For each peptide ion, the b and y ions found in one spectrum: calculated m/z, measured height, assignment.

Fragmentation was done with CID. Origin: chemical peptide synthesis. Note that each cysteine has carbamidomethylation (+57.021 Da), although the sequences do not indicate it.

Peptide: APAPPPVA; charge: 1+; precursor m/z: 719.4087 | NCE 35
	286.1761 <5> [y3+]
	383.2289 <26> [y4+]
	434.2398 <1> [b5+]
	480.2816 <100> [y5+]
	551.3188 <13> [y6+]
	630.3610 <11> [b7+]

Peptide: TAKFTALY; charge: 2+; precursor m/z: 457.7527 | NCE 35
	173.0921 <6> [b2+]
	182.0812 <50> [y1+]
	295.1652 <12> [y2+]
	301.1870 <3> [b3+]
	366.2024 <3> [y3+]
	367.2158 <9> [b7++]
	448.2554 <17> [b4+]
	549.3031 <5> [b5+]
	614.3184 <4> [y5+]
	620.3402 <17> [b6+]
	733.4243 <100> [b7+]
	742.4134 <22> [y6+]

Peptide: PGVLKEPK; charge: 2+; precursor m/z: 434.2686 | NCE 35
	147.1128 <6> [y1+]
	155.0815 <19> [b2+]
	244.1656 <100> [y2+]
	251.1552 <3> [y4++]
	254.1499 <26> [b3+]
	357.2314 <7> [y6++]
	361.2158 <3> [b7++]
	367.2340 <16> [b4+]
	373.2082 <6> [y3+]
	385.7422 <18> [y7++]
	495.3289 <12> [b5+]
	501.3031 <20> [y4+]
	614.3872 <35> [y5+]
	624.3715 <68> [b6+]
	713.4556 <18> [y6+]
	721.4243 <3> [b7+]
	770.4771 <24> [y7+]

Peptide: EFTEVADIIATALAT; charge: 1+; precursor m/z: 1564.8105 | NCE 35
	905.4251 <4> [b8+]
	1018.5092 <8> [b9+]
	1089.5463 <14> [b10+]
	1190.5940 <10> [b11+]
	1261.6311 <17> [b12+]
	1374.7151 <44> [b13+]
	1435.7679 <1> [y14+]
	1445.7522 <100> [b14+]

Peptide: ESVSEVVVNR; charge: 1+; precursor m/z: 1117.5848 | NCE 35
	316.1503 <2> [b3+]
	388.2303 <4> [y3+]
	403.1823 <2> [b4+]
	487.2987 <8> [y4+]
	532.2249 <4> [b5+]
	586.3671 <65> [y5+]
	631.2933 <8> [b6+]
	715.4097 <7> [y6+]
	730.3618 <7> [b7+]
	802.4418 <7> [y7+]
	829.4302 <2> [b8+]
	901.5101 <10> [y8+]
	988.5422 <100> [y9+]

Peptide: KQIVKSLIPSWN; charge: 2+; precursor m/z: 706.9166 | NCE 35
	319.1401 <7> [y2+]
	370.2449 <2> [b3+]
	406.1721 <2> [y3+]
	469.3133 <5> [b4+]
	503.2249 <72> [y4+]
	504.3342 <13> [b9++]
	547.8502 <2> [b10++]
	597.4083 <6> [b5+]
	616.3090 <7> [y5+]
	640.8899 <22> [b11++]
	642.8691 <3> [y11++]
	684.4403 <4> [b6+]
	797.5244 <8> [b7+]
	816.4250 <2> [y7+]
	910.6084 <100> [b8+]
	944.5200 <5> [y8+]
	1007.6612 <5> [b9+]
	1043.5884 <4> [y9+]
	1094.6932 <4> [b10+]
	1156.6725 <6> [y10+]
	1284.7311 <6> [y11+]

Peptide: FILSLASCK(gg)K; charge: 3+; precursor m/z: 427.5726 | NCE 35
	261.1598 <13> [b2+]
	318.6603 <3> [y4++]
	354.1789 <4> [y5++]
	374.2438 <1> [b3+]
	389.2507 <4> [y2+]
	410.7209 <5> [y6++]
	454.2369 <7> [y7++]
	510.7790 <100> [y8++]
	549.2814 <3> [y3+]
	567.3210 <5> [y9++]
	574.3599 <3> [b5+]
	636.3134 <6> [y4+]
	707.3505 <3> [y5+]

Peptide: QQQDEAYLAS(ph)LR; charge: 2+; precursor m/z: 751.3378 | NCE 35
	257.1244 <8> [b2+]
	288.2030 <17> [y2+]
	385.1830 <48> [b3+]
	401.6966 <5> [y6++]
	437.2151 <6> [y7++]
	455.2014 <64> [y3+]
	500.2100 <5> [b4+]
	501.7364 <7> [y8++]
	526.2385 <35> [y4+]
	559.2499 <8> [y9++]
	623.2792 <35> [y10++]
	629.2526 <39> [b5+]
	639.3226 <100> [y5+]
	687.3085 <37> [y11++]
	700.2897 <42> [b6+]
	802.3859 <62> [y6+]
	863.3530 <8> [b7+]
	873.4230 <46> [y7+]
	976.4371 <10> [b8+]
	1002.4656 <12> [y8+]
	1047.4741 <9> [b9+]
	1117.4926 <18> [y9+]
	1245.5511 <4> [y10+]
	1327.5566 <2> [b11+]
	1373.6097 <1> [y11+]

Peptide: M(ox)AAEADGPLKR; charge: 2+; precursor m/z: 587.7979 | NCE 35
	219.0798 <10> [b2+]
	290.1169 <8> [b3+]
	378.7218 <2> [y7++]
	419.1595 <8> [b4+]
	443.2431 <2> [y8++]
	478.7616 <15> [y9++]
	490.1966 <4> [b5+]
	513.3508 <4> [y4+]
	514.2802 <4> [y10++]
	570.3722 <100> [y5+]
	605.2236 <31> [b6+]
	685.3992 <15> [y6+]
	756.4363 <27> [y7+]
	885.4789 <21> [y8+]
	956.5160 <12> [y9+]
	1000.4768 <4> [b10+]
	1027.5531 <2> [y10+]

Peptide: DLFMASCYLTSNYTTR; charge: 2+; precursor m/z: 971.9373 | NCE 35
	276.1666 <2> [y2+]
	376.1867 <9> [b3+]
	377.2143 <21> [y3+]
	507.2272 <4> [b4+]
	540.2776 <26> [y4+]
	578.2643 <13> [b5+]
	654.3206 <45> [y5+]
	665.2963 <7> [b6+]
	718.8274 <2> [y12++]
	741.3526 <83> [y6+]
	784.3476 <16> [y13++]
	825.3270 <19> [b7+]
	842.4003 <100> [y7+]
	857.8818 <28> [y14++]
	914.4238 <4> [y15++]
	955.4843 <62> [y8+]
	988.3903 <14> [b8+]
	1101.4744 <56> [b9+]
	1118.5476 <31> [y9+]
	1202.5221 <49> [b10+]
	1278.5784 <24> [y10+]
	1289.5541 <14> [b11+]
	1365.6104 <45> [y11+]
	1403.5970 <9> [b12+]
	1436.6475 <22> [y12+]
	1566.6603 <19> [b13+]
	1567.6880 <21> [y13+]
	1667.7080 <7> [b14+]
	1768.7557 <4> [b15+]